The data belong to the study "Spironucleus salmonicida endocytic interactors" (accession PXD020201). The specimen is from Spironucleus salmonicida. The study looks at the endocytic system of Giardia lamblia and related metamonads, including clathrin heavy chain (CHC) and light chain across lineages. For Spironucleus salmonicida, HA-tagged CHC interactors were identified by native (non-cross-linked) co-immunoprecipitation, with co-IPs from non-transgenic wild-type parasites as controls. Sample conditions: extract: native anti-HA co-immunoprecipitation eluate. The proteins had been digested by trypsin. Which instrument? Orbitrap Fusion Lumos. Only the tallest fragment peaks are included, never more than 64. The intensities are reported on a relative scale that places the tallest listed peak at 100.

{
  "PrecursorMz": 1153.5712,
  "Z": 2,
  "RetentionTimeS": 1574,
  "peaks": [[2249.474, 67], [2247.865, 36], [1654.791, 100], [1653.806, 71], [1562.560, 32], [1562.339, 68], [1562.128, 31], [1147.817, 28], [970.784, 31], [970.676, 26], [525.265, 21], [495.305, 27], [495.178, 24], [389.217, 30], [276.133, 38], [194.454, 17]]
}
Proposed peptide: QFIYTPTSNLTNSNTVSYQK
ID confidence: 0.60
Alternatives: -
Measured neutral mass: 2305.128 Da
Interpreted peaks:
mz,ion
276.133,b2
389.217,b3
525.265,y4
1653.806,y15